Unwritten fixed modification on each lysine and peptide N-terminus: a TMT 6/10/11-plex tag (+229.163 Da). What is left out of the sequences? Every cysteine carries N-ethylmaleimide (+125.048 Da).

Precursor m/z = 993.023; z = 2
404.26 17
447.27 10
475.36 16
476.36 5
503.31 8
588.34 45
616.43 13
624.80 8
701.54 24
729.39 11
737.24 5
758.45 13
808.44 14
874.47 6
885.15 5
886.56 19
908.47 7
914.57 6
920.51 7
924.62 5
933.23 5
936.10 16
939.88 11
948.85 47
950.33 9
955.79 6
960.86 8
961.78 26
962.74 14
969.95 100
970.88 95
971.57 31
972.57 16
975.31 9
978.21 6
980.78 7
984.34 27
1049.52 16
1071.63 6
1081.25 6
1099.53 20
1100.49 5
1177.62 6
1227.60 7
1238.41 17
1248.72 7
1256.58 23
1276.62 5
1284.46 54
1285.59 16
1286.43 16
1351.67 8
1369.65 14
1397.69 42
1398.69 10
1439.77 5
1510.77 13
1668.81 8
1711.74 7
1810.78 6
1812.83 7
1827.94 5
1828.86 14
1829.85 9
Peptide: SSAILGQYQAYS[+27.9949]GQVR
Match confidence: 0.70
Also possible: anything else - 0.30
Measured neutral mass: 1984.031 Da
Fragment assignments: 404.26 = b2+ | 447.27 = a3+ | 475.36 = b3+ | 476.36 = b3+ iso1 | 588.34 = b4+ | 701.54 = b5+ | 737.24 = y6+ | 758.45 = b6+ | 808.44 = y7+ | 886.56 = b7+ | 984.34 = prec-H2O++ | 1049.52 = b8+ | 1099.53 = y9+ | 1100.49 = y9+ iso1 | 1177.62 = b9+ | 1227.60 = y10+ | 1248.72 = b10+ | 1284.46 = y11+ | 1285.59 = y11+ iso1 | 1397.69 = y12+ | 1398.69 = y12+ iso1 | 1510.77 = y13+ | 1668.81 = y15+ | 1711.74 = b14+

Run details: Sample species: Mus musculus. Protein cleavage by trypsin. Mass spectrometer: LTQ Orbitrap Velos. Fragmentation method: CID. MS2 resolution: low (0.5 m/z tolerance).